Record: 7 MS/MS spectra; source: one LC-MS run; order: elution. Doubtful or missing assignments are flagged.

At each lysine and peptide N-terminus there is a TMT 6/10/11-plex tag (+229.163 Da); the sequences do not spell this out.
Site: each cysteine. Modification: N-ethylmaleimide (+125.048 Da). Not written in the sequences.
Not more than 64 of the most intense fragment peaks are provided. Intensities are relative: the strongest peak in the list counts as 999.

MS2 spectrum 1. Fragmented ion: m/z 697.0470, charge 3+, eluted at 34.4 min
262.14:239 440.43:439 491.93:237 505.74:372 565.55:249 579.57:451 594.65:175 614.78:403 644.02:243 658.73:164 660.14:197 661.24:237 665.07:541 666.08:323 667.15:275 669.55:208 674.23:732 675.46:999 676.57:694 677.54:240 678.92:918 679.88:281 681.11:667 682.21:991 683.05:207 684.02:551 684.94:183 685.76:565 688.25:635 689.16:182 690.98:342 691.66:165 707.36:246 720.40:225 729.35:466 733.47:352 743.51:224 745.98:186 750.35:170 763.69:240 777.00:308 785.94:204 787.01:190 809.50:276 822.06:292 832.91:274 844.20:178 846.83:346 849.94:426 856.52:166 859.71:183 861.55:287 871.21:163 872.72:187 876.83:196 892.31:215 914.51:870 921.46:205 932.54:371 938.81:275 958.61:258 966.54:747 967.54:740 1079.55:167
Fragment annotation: 678.92 b7^2 | 914.51 b11^2 | 729.35 b8^2 | 579.57 b5^2 | 440.43 b3^2 | 849.94 b10^2 | 614.78 b6^2 | 505.74 b4^2 | 932.54 y8 | 733.47 y6 | 861.55 y7 or b3-H2O | 262.14 y2 | 720.40 b8-H2O^2 | 785.94 b9^2 | 750.35 b2 | 1079.55 y9
Candidate: KYEMFAQTLQQ[Deamidated]SR
Probability correct: 95%
Modifications: deamidation on Q11; Molecular formula: C87[13C]8H151N21[15N]2O27S; Share of listed intensity explained: 28%; Measured neutral mass: 2088.119 Da

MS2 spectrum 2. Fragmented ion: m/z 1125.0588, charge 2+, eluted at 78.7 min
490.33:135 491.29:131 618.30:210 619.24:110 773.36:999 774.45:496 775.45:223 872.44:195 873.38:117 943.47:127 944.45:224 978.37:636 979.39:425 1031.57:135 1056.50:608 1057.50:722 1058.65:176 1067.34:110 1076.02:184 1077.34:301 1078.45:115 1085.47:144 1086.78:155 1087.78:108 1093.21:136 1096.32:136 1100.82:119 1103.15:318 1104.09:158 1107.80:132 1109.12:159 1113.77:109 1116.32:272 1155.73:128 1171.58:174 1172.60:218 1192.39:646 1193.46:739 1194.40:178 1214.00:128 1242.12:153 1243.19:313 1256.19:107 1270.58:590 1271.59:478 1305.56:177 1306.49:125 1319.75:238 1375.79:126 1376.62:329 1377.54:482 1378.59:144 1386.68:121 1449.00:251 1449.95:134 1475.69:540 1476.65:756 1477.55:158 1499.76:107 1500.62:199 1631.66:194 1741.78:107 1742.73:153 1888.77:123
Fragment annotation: 773.36 y7 | 1192.39 b8 | 978.37 b6 | 1056.50 y10 | 1270.58 y12 | 1475.69 b11 | 774.45 y7+i | 1271.59 y12+i | 979.39 b6+i | 1376.62 b10 | 1077.34 b7 | 944.45 y17^2 | 618.30 b3 | 872.44 y8 | 1305.56 b9 | 1171.58 y11 | 490.33 b2 | 943.47 y9 | 1306.49 b9+i | 873.38 y8+i | 1078.45 b7+i | 619.24 b3+i | 1741.78 y16-NH3 | 1499.76 y14
Candidate: MEQMNDVDLAVPVMSPSR selected as M+1
Probability correct: 95%
Modifications: only the fixed ones; Molecular formula: C91[13C]4H159N24[15N]O31S3; Share of listed intensity explained: 48%; Measured neutral mass: 2248.103 Da (M+1 peak)

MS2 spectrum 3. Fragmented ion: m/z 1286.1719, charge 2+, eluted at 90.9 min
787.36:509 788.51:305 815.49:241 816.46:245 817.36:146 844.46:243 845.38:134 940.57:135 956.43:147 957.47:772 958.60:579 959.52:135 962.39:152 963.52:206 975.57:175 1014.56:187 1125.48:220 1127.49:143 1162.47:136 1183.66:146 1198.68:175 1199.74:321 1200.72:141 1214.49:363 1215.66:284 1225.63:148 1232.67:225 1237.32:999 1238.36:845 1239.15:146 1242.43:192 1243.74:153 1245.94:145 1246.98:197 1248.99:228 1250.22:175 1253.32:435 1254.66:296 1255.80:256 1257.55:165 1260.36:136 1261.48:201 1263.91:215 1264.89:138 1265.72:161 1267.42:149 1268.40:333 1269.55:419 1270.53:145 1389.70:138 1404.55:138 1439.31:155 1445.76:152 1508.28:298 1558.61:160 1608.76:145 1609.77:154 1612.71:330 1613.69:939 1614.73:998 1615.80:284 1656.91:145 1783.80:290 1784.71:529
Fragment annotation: 1614.73 y11+i | 1613.69 y11 | 957.47 b8 | 958.60 b8+i | 787.36 b6 | 788.51 b6+i | 1254.66 a11 | 1783.80 y13 | 816.46 a7 | 844.46 b7 | 815.49 y5 | 1125.48 y7 | 1609.77 b13+i | 1445.76 b12 | 962.39 y6 | 1183.66 b10 | 1608.76 b13 | 845.38 b7+i
Candidate: QLGSGDGIPQ[Deamidated]VYYFGPCGK selected as M+1
Probability correct: 55%
Competing matches: QLGSGDGIPQVYYFGPCGK selected as M+2 (confidence 20%)
A deamidated peptide is hard to tell from a heavier isotope of the unmodified one.
Measured neutral mass: 2570.329 Da (M+1 peak)

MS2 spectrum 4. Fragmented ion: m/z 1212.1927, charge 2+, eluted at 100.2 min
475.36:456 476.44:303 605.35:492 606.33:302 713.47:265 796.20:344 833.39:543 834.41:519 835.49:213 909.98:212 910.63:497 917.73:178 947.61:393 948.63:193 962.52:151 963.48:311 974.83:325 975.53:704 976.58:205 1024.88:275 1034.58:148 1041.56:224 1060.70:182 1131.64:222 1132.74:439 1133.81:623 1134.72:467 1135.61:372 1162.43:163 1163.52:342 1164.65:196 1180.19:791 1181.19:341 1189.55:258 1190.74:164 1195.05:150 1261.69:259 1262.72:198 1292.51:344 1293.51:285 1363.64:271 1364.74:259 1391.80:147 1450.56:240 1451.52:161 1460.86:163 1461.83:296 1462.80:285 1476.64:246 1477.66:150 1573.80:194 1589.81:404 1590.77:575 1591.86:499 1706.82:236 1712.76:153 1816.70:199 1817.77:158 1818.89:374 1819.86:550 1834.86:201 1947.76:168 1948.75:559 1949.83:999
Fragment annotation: 833.39 b5 | 605.35 b3 | 475.36 y2 | 1589.81 y10 | 947.61 y4 | 1131.64 y6 | 909.98 y12^2 | 948.63 y4+i | 1060.70 y5 | 1460.86 y9 | 1162.43 b8 | 962.52 b6
Candidate: IFDIDEAEEAIKDVK selected as M+1
Probability correct: 90%
Modifications: only the fixed ones; Molecular formula: C101[13C]12H183N20[15N]3O34; Share of listed intensity explained: 17%; Measured neutral mass: 2422.371 Da (M+1 peak)

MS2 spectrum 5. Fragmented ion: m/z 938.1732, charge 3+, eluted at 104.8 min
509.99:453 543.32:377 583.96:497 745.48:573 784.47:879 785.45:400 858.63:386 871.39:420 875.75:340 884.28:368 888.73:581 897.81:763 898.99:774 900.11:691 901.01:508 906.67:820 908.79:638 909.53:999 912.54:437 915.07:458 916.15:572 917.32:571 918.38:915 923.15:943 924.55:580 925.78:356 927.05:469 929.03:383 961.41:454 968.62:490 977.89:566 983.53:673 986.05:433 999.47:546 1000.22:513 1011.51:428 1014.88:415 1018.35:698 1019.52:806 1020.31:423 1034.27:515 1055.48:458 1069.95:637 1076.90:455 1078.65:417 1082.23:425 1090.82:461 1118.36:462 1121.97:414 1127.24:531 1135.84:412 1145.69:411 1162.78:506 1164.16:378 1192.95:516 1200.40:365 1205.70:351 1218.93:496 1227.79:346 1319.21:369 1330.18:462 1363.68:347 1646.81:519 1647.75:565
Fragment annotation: 784.47 b5 | 897.81 y13^2 | 745.48 y5 | 977.89 b14^2 | 1647.75 y12+i | 1646.81 y12 | 1034.27 b15^2 | 1218.93 b19^2 | 509.99 b7^2 | 1078.65 y16^2 | 1014.88 y15^2 | 785.45 b5+i | 858.63 y6 | 543.32 b3 | 1200.40 y8 | 1363.68 y9
Candidate: AIELQPHFPDAYCNLANALK selected as M+1
Probability correct: 75%
Competing matches: AIELQ[Deamidated]PHFPDAYCNLANALK (confidence 25%)
A deamidated peptide is hard to tell from a heavier isotope of the unmodified one.
Measured neutral mass: 2811.498 Da (M+1 peak)

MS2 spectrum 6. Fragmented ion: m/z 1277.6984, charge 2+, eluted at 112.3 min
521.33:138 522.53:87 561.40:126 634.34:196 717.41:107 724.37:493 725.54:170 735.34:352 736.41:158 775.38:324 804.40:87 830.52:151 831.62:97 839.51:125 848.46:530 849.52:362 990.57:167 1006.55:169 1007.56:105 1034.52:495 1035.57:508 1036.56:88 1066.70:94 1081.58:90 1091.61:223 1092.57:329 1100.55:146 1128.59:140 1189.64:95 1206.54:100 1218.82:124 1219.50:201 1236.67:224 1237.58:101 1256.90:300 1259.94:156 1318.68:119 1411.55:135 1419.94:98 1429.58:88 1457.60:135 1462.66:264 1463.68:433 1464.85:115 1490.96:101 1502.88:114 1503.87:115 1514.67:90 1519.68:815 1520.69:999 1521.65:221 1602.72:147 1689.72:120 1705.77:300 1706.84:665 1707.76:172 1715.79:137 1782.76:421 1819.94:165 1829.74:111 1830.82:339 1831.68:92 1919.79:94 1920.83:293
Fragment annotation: 1520.69 y12 | 1706.84 y13 | 848.46 b5 | 1034.52 b6 | 724.37 y4 | 1463.68 y11 | 849.52 b5+i | 735.34 b4 | 1830.82 b14 | 1920.83 y15 | 1091.61 b7 | 1521.65 y12+i | 634.34 b3 | 1707.76 y13+i | 725.54 y4+i | 1006.55 a6 | 1819.94 y14 | 736.41 b4+i | 830.52 b5-H2O | 1602.72 b12 | 521.33 b2 | 1715.79 b13 | 561.40 y3 | 839.51 y5 | 1689.72 y13-NH3 | 1464.85 y11+i | 717.41 b4-H2O | 1237.58 y9 | 831.62 b5-H2O+i | 1831.68 b14+i | 1081.58 y17^2
Candidate: YQITLWGPEGN[Deamidated]ILDYANK
Probability correct: 80%
Competing matches: YQITLWGPEGNILDYANK selected as M+1 (confidence 10%)
A deamidated peptide is hard to tell from a heavier isotope of the unmodified one.
Measured neutral mass: 2553.382 Da

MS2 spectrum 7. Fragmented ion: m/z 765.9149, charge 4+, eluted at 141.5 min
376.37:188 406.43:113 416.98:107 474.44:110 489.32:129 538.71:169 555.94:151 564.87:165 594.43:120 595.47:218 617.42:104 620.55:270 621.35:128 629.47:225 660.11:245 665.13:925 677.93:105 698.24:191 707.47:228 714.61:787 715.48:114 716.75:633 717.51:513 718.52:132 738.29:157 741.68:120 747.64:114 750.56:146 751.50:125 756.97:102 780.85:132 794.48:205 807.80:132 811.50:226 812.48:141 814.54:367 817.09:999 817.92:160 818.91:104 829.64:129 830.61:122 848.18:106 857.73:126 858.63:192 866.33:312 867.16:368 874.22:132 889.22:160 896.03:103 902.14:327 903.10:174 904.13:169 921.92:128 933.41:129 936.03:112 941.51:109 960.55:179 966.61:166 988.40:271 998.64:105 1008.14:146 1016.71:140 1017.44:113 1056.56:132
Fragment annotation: 817.09 y12^2 | 714.61 b11^2 | 716.75 y10^2 | 814.54 b13^2 | 902.14 y14^2 | 866.33 y13^2 | 811.50 b5 | 698.24 b4 | 376.37 y1 | 966.61 y15^2 | 812.48 b5+i | 936.03 b15^2
Candidate: INQLISETEAVVTNELEDGDRQK selected as M+1
Probability correct: 98%
Modifications: only the fixed ones; Molecular formula: C124[13C]8H221N33[15N]2O47; Share of listed intensity explained: 33%; Measured neutral mass: 3059.630 Da (M+1 peak)

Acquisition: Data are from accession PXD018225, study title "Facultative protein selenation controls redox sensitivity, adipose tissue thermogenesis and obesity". The biological source of the sample is Mus musculus. Proteolytic enzyme: trypsin. For these measurements the instrument was LTQ Orbitrap Velos and fragmentation was done by CID. The fragment scans are low resolution (about ±0.5 m/z).